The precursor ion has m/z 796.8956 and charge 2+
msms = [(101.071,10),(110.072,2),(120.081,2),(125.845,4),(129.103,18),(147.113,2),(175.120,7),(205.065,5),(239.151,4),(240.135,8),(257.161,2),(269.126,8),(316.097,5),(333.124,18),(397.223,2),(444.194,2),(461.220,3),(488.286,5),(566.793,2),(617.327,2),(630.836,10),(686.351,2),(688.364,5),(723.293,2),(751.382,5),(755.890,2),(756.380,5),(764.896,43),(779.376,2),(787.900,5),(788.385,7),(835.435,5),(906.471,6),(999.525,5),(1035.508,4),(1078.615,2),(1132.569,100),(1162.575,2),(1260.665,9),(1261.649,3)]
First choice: M[+15.9949]GQKPEAFAEALER
Reliability: 99%
Modifications: oxidation on M1 | Chemical formula: C68H109N19O23S | Precursor mass error: +6.4 ppm | Bonds covered: 10 of 13 | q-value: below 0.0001 | Observed mass: 1591.777 Da
Ion assignments:
175.120  y_1
488.286  y_4
617.327  y_5
688.364  y_6
835.435  y_7
906.471  y_8
1035.508  y_9
1132.569  y_10
566.793  y_10^2+
1260.665  y_11
630.836  y_11^2+
205.065  b_2
333.124  b_3
461.220  b_4
686.351  y_12-NH3^2+
269.126  b_3-CH4SO
316.097  b_3-NH3
397.223  b_4-CH4SO
444.194  b_4-NH3
764.896  prec-CH4SO^2+
788.385  prec-NH3^2+
257.161  int(QK)
101.071  Imm-Q
120.081  Imm-F

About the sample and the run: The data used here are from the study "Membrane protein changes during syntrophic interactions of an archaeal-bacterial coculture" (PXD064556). Species listed for the study: Nitratidesulfovibrio vulgaris str. Hildenborough and Methanococcus maripaludis S2. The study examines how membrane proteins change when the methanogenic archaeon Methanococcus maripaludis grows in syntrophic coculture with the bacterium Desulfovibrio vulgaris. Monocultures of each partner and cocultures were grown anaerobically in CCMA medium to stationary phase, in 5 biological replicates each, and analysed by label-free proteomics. The protein sample was treated with trypsin for digestion. Acquisition details: instrument Orbitrap Exploris 480, fragmentation HCD.